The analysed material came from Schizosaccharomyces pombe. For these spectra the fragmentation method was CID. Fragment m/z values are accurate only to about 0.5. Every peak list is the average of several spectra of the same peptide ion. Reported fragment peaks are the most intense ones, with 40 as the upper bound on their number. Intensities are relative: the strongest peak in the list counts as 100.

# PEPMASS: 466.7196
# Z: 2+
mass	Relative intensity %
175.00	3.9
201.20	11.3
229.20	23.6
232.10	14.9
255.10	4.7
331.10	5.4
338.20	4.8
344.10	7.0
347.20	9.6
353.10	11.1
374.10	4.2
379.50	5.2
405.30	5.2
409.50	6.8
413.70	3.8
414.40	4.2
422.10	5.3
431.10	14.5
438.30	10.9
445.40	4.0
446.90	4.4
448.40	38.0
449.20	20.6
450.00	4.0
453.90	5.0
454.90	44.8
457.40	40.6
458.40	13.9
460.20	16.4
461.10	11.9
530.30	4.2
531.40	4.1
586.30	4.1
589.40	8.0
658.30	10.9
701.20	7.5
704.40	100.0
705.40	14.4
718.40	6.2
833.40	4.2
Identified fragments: 175.00 y1, 201.20 a2, 229.20 b2, 232.10 y2, 344.10 b3, 347.20 y3, 353.10 y6++, 457.40 precursor-H2O++, 460.20 y4, 586.30 b5, 589.40 y5, 701.20 b6, 704.40 y6, 705.40 y6 M+1, 833.40 y7
Candidate sequences: {"VEDELDGR": 0.99}
Chemical formula: C37H61N11O17
Calculated mass: 931.4247 Da
Share of listed intensity explained: 53%
Protein's organism: Schizosaccharomyces pombe
Order not shown by the fragments: none